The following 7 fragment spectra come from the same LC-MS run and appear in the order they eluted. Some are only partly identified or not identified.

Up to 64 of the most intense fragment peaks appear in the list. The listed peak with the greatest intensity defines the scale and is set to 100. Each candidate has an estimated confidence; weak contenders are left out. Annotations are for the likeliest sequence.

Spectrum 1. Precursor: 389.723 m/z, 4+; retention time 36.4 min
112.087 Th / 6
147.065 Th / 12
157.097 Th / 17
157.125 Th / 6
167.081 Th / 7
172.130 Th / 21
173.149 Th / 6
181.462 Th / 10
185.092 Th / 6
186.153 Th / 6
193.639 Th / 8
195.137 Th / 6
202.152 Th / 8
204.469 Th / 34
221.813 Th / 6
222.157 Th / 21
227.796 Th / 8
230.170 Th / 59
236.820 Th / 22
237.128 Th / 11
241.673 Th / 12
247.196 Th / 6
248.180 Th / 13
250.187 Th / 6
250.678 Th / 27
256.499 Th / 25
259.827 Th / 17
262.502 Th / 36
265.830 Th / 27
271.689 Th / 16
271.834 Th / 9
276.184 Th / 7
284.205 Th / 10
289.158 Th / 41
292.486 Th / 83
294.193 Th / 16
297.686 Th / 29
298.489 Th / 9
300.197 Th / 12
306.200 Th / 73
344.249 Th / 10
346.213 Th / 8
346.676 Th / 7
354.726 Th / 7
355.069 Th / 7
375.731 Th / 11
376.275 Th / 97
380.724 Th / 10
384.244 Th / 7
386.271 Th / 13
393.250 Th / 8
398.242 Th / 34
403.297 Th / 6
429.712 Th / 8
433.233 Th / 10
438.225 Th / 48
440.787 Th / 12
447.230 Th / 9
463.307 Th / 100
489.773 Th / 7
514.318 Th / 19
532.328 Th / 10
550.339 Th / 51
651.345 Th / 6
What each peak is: {"376.275": "y1 +K(tmt)", "463.307": "y2 +S", "550.339": "y3 +S", "375.731": "y5++ +SL", "386.271": "b1 +(tmt)-R", "193.639": "b1++", "271.689": "b2++ +R", "181.462": "b2+++", "237.128": "b3+++ +S(ph)", "447.230": "b5++ +PS", "298.489": "b5+++", "532.328": "y3-H2O", "306.200": "b3-H3PO4++", "346.676": "b3-NH3++", "354.726": "b4-H3PO4++", "398.242": "b5-H3PO4++", "438.225": "b5-H2O++", "157.097": "int(PS-CO)", "167.081": "int(PS-H2O)", "185.092": "int(PS)", "112.087": "imm(R-NH3)", "230.170": "intact tag"}
Peptide call: (tmt)-RRS(ph)PSLSSK(tmt) - firm, 98%
Modifications: a TMT 6/10/11-plex tag on the N-terminus, phosphorylation on S3 and a TMT 6/10/11-plex tag on K9 | Backbone bonds with an ion: 8 of 8 | Taxon: Homo sapiens

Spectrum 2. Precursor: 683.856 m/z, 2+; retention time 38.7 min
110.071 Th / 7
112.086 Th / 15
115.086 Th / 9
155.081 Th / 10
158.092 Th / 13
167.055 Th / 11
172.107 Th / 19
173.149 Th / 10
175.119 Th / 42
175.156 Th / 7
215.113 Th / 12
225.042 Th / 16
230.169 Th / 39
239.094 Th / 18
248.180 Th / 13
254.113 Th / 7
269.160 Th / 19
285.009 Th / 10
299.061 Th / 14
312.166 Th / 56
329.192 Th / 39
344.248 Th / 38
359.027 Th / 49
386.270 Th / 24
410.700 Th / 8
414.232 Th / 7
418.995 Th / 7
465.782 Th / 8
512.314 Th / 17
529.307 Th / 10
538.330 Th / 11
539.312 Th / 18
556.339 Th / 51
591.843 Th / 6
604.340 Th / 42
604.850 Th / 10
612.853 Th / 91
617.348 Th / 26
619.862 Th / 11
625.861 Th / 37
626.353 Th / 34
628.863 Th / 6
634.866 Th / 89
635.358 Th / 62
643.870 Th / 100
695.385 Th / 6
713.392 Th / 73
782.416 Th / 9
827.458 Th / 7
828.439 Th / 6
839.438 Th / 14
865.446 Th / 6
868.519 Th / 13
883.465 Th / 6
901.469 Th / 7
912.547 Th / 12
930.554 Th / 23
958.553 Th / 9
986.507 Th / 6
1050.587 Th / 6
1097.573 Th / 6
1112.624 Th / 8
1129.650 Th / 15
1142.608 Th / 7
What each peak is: {"175.119": "y1 +R", "329.192": "y3 +PG", "529.307": "y5 +SL", "713.392": "y7 +PS", "386.270": "b1 +(tmt)-R", "158.092": "y1-NH3", "215.113": "y2-NH3", "312.166": "y3-NH3", "695.385": "y7-H2O", "782.416": "y8-H3PO4", "883.465": "y9-H3PO4", "556.339": "b3-H3PO4", "410.700": "b5-H2O++", "827.458": "b6-H3PO4", "414.232": "b6-H3PO4++", "634.866": "p-H3PO4++", "112.086": "imm(R-NH3)", "230.169": "intact tag"}
Peptide call: (tmt)-RTS(ph)PSSLPGR - firm, 98%
Modifications: a TMT 6/10/11-plex tag on the N-terminus and phosphorylation on S3 | Backbone bonds with an ion: 5 of 9 | Taxon: Homo sapiens

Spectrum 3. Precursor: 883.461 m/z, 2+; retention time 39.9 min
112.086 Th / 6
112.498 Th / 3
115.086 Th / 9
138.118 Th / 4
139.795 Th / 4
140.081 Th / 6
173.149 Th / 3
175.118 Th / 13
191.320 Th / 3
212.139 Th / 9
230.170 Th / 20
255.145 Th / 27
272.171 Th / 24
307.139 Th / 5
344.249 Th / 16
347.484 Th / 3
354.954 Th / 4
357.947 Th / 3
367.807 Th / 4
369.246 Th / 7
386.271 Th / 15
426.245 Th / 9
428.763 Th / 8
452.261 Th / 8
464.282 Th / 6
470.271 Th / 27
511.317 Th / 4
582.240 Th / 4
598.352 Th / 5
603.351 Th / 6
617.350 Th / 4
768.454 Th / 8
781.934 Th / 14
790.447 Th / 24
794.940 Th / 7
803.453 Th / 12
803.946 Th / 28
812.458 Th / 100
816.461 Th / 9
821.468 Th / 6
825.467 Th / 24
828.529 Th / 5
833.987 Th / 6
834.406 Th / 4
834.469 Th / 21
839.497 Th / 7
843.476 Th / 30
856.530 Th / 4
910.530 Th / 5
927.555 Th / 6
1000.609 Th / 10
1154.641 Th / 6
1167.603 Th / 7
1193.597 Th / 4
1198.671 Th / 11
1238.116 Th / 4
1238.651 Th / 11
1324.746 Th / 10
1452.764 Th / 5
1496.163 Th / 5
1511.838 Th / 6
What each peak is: {"175.118": "y1 +R", "272.171": "y2 +P", "470.271": "y4 +PT", "386.271": "b1 +(tmt)-R", "428.763": "b7++", "927.555": "b8 +A", "464.282": "b8++", "255.145": "y2-NH3", "452.261": "y4-H2O", "511.317": "b3-NH3", "598.352": "b4-NH3", "768.454": "b6-NH3", "839.497": "b7-NH3", "910.530": "b8-NH3", "1198.671": "b11-H3PO4", "834.469": "p-H3PO4++", "112.086": "imm(R-NH3)", "230.170": "intact tag"}
Peptide call: (tmt)-RAASVAAATTS(ph)PTPR - fair, 80%

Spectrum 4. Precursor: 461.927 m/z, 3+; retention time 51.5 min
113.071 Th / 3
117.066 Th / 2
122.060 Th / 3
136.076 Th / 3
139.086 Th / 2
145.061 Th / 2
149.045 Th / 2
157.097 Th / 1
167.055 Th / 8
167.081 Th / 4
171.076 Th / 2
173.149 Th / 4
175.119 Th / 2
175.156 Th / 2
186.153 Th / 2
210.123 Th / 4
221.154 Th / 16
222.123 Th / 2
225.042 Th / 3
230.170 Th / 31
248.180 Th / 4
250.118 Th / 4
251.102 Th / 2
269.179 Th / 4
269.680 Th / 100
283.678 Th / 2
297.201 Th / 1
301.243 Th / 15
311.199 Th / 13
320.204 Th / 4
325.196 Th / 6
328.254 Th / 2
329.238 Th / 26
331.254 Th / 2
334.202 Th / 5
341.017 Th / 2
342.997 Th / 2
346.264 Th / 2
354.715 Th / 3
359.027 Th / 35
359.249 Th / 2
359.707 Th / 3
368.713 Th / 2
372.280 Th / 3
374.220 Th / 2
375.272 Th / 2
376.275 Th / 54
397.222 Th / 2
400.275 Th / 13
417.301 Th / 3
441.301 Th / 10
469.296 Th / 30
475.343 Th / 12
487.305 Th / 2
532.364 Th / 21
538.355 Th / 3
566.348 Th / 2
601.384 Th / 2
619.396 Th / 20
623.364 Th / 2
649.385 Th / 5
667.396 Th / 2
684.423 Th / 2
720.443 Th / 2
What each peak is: {"376.275": "y1 +K(tmt)", "475.343": "y2 +V", "532.364": "y3 +G", "619.396": "y4 +S", "720.443": "y5 +T", "329.238": "b1 +(tmt)-V", "400.275": "b2 +A", "359.249": "y1-NH3", "601.384": "y4-H2O", "469.296": "b3-H3PO4", "566.348": "b4-H3PO4", "667.396": "b5-H3PO4", "301.243": "a1", "372.280": "a2", "230.170": "intact tag"}
Peptide call: (tmt)-VAS(ph)PTSGVK(tmt) - firm, 99%
Modifications: a TMT 6/10/11-plex tag on the N-terminus, phosphorylation on S3 and a TMT 6/10/11-plex tag on K9 | Backbone bonds with an ion: 7 of 8 | Taxon: Homo sapiens

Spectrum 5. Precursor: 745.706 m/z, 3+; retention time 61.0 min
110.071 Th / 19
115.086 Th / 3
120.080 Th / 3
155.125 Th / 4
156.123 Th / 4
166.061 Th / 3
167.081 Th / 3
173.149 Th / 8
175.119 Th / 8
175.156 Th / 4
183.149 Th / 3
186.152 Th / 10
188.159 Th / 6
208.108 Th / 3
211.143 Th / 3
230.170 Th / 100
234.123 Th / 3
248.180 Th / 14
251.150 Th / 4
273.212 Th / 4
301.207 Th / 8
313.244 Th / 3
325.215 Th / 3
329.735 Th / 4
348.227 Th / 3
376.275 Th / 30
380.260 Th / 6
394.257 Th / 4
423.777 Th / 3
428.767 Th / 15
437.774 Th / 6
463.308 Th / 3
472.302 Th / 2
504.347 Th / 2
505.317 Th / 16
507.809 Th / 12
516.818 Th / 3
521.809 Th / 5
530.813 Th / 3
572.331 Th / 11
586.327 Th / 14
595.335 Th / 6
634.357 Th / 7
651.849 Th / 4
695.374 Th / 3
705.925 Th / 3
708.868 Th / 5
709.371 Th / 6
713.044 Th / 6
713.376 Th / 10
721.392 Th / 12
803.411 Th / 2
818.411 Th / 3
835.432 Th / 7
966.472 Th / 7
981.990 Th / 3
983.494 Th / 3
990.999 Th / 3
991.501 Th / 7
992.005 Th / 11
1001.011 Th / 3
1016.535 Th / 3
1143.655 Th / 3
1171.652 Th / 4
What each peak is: {"376.275": "y1 +K(tmt)", "505.317": "y2 +E", "634.357": "y3 +E", "721.392": "y4 +S", "835.432": "y5 +N", "966.472": "y6 +M", "301.207": "b1 +(tmt)-A", "329.735": "b2++ +K(tmt)", "394.257": "b3++ +E", "818.411": "y5-NH3", "428.767": "b4-H3PO4++", "521.809": "b5-H3PO4++", "1171.652": "b6-H3PO4", "586.327": "b6-H3PO4++", "651.849": "b7-H3PO4++", "708.868": "b8-H3PO4++", "273.212": "a1", "713.044": "p-H3PO4+++", "230.170": "intact tag", "709.371": "b8-H3PO4++ isotope", "713.376": "p-H3PO4+++ isotope"}
Peptide call: (tmt)-AK(tmt)ES(ph)WEMNSEEK(tmt) - firm, 99%
Modifications: a TMT 6/10/11-plex tag on the N-terminus, a TMT 6/10/11-plex tag on K2, phosphorylation on S4 and a TMT 6/10/11-plex tag on K12 | Backbone bonds with an ion: 9 of 11 | Taxon: Homo sapiens

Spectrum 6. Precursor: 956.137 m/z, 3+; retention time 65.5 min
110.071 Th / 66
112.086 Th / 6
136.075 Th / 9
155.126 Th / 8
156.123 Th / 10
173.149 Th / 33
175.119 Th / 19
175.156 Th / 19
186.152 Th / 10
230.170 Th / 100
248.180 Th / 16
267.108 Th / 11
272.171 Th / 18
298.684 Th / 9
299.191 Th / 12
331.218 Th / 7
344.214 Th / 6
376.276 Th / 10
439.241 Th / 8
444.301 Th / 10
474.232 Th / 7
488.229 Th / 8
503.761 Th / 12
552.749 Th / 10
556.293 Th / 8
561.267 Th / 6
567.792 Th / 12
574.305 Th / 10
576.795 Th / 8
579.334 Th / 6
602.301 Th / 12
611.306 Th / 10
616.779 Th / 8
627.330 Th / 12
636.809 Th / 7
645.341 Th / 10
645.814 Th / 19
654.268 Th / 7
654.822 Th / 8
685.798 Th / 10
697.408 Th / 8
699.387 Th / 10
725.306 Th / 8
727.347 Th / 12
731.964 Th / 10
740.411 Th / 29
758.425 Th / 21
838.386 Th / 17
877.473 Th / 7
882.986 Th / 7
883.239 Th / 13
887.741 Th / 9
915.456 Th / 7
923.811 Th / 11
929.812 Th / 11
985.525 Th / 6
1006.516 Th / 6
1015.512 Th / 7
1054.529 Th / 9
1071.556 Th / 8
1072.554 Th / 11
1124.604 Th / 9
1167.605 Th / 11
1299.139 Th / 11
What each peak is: {"175.119": "y1 +R", "272.171": "y2 +P", "298.684": "y5++ +PAR", "697.408": "y6 +T", "1071.556": "y10", "654.268": "b3 +(tmt)-S(ph)QE", "725.306": "b4 +A", "838.386": "b5 +L", "488.229": "b6++ +H", "552.749": "b7++ +E", "616.779": "b8++ +Q", "579.334": "y5-NH3", "1054.529": "y10-NH3", "1167.605": "y11-NH3", "556.293": "b3-H3PO4", "627.330": "b4-H3PO4", "740.411": "b5-H3PO4", "877.473": "b6-H3PO4", "439.241": "b6-H3PO4++", "1006.516": "b7-H3PO4", "503.761": "b7-H3PO4++", "567.792": "b8-H3PO4++", "611.306": "b9-H3PO4++", "654.822": "b10-H3PO4++", "110.071": "imm(H)", "112.086": "imm(R-NH3)", "136.075": "imm(Y)", "230.170": "intact tag", "1072.554": "y10 isotope"}
Peptide call: (tmt)-S(ph)QEALHEQSSYILSSAETPARPR - firm, 99%
Modifications: a TMT 6/10/11-plex tag on the N-terminus and phosphorylation on S1 | Backbone bonds with an ion: 11 of 22 | Taxon: Homo sapiens

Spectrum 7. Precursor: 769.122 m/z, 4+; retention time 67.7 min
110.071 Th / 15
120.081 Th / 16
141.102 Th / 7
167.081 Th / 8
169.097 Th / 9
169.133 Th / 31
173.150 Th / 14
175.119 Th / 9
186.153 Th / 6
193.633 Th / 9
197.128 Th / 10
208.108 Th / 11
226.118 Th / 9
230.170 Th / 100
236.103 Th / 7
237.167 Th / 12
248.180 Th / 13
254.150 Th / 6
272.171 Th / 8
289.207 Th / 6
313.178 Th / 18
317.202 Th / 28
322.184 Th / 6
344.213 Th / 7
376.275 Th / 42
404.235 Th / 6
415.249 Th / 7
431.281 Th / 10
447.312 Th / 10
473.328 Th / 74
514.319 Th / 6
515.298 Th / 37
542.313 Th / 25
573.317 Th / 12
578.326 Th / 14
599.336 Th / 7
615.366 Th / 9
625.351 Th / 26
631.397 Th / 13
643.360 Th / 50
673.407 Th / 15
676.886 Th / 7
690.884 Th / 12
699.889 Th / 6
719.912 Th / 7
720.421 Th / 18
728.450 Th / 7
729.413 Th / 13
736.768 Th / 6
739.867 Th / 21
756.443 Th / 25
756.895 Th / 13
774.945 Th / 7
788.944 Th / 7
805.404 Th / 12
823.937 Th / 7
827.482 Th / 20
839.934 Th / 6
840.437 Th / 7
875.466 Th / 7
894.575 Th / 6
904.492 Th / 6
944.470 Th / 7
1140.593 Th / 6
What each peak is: {"376.275": "y1 +K(tmt)", "473.328": "y2 +P", "237.167": "y2++", "631.397": "y4 +GT", "904.492": "y7 +GSE", "344.213": "b1 +(tmt)-N", "415.249": "b2 +A", "573.317": "b4 +AS", "739.867": "b11++", "578.326": "b9-H3PO4++", "690.884": "b11-H3PO4++", "788.944": "b13-H3PO4++", "226.118": "int(PAG)", "120.081": "imm(F)", "230.170": "intact tag"}
Peptide call: (tmt)-NAASFPLRS(ph)PQPVC(cam)S(ph)PAGSEGTPK(tmt) - good, 90%
Modifications: a TMT 6/10/11-plex tag on the N-terminus, phosphorylation on S9, carbamidomethylation on C14, phosphorylation on S15 and a TMT 6/10/11-plex tag on K24 | Backbone bonds with an ion: 8 of 23 | Taxon: Homo sapiens

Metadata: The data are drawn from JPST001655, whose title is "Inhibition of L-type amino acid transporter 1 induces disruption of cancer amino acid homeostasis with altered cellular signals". Origin (species): Homo sapiens. Experimental condition: material: biliary tract cancer cells; strain: KKU-100; time: 15 min; extract: Fe(III)-IMAC phosphopeptide enrichment. The enzyme used for digestion was trypsin. Spectrometer: Q Exactive.